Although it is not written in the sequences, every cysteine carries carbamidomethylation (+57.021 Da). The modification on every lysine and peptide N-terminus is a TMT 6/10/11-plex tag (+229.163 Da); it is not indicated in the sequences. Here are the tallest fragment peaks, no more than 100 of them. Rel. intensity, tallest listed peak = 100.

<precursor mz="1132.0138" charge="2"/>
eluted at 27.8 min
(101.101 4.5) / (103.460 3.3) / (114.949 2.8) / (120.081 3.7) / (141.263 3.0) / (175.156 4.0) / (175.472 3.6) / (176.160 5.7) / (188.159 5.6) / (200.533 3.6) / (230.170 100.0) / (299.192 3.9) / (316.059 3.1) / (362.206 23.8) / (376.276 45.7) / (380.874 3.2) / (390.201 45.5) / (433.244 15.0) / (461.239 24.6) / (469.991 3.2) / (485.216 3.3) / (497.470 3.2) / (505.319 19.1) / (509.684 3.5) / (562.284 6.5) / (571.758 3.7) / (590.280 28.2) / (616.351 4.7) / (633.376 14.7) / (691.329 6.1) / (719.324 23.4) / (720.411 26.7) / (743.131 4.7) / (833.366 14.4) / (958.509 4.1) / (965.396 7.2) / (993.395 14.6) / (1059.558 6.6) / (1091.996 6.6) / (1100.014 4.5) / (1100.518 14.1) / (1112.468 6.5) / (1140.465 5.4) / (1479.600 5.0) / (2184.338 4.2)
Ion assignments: 120.08 -> F immonium, 230.17 -> tag ion, 362.21 -> a1, 376.28 -> y1, 390.20 -> b1, 433.24 -> a2, 461.24 -> b2, 505.32 -> y2, 562.28 -> y7(2+), 590.28 -> b3, 616.35 -> y3-17, 633.38 -> y3, 691.33 -> a4, 719.32 -> b4, 720.41 -> y4, 833.37 -> b5, 958.51 -> y6-18, 965.40 -> a6, 993.40 -> b6, 1059.56 -> y7-64, 1100.01 -> parent-64(2+), 1112.47 -> a7, 1140.47 -> b7
Leading candidate: CAEENCFM[Oxidation]QQSQEK
Certainty: 99%
Chemical formula: C86[13C]8H149N23[15N]2O33S3
Explained intensity: 82%
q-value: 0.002
Source protein: Complement C3 (C3, P01027)
Protein positions: 1513-1526
Organism: Mus musculus
Stretches of unproven order: M8-Q10

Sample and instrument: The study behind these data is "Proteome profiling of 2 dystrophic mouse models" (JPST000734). The sample originates from Mus musculus. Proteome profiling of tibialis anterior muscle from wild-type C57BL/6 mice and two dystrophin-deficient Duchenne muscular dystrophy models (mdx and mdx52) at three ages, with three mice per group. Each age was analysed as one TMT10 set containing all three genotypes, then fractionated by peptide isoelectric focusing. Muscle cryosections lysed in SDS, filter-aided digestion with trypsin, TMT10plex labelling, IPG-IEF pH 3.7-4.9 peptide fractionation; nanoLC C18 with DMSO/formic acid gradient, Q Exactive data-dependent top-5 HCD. Recorded for this sample: strain: C57BL/6 background; material: tibialis anterior muscle; health: mixed: healthy and Duchenne muscular dystrophy models; time: 80 weeks of age; multiplexed genotypes: wild type, mdx, mdx52 (3 mice each); fraction: IEF fraction 35. The proteins had been digested by trypsin. Instrument: Q Exactive, HCD.